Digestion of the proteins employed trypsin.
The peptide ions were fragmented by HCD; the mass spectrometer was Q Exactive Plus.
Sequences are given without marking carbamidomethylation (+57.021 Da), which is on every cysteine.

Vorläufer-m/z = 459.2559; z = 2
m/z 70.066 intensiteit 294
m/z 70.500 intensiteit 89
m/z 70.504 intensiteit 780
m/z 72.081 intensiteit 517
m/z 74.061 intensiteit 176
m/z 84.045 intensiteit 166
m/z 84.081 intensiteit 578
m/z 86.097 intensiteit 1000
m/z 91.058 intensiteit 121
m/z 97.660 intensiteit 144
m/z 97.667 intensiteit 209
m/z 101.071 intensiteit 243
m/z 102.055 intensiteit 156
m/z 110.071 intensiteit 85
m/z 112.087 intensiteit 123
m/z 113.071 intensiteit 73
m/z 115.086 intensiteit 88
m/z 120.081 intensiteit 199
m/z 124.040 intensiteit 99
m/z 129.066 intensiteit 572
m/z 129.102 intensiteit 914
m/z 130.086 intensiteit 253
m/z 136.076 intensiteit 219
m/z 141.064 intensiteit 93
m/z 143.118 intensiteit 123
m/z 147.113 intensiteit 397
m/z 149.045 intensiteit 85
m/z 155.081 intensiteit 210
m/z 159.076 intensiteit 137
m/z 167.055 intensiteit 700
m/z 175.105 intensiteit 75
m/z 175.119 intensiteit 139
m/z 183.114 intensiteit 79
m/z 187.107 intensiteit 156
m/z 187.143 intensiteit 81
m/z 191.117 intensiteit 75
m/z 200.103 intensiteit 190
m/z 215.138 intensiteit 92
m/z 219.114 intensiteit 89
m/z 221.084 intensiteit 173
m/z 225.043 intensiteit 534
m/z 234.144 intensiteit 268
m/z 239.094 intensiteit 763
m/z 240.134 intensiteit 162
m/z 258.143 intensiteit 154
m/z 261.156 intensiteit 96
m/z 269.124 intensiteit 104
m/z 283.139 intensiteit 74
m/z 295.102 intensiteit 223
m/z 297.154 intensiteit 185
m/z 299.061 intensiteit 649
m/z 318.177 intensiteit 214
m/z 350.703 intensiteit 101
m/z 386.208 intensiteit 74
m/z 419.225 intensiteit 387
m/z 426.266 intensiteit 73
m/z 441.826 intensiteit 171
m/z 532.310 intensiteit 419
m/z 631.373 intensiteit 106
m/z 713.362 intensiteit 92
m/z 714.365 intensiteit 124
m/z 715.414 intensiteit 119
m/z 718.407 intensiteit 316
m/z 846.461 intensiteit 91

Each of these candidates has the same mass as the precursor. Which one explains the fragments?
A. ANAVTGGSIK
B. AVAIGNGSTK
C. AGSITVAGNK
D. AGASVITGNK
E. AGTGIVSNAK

The answer is D. Matched b and y ion counts: 2 for A, 2 for B, 5 for C, 10 for D and 5 for E.

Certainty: 99%
Matched peaks: imm V 72.081, imm T 74.061, imm K-NH3 84.081, imm L/I 86.097, a2 101.071, b2 129.066, y1-H2O 129.102, y1-NH3 130.086, y1 147.113, b3 200.103, y5-NH3++ 258.143, y2 261.156, b4-H2O 269.124, y3 318.177, y7-H2O++ 350.703, y4 419.225, y5 532.310, y6 631.373, y7 718.407, y9 846.461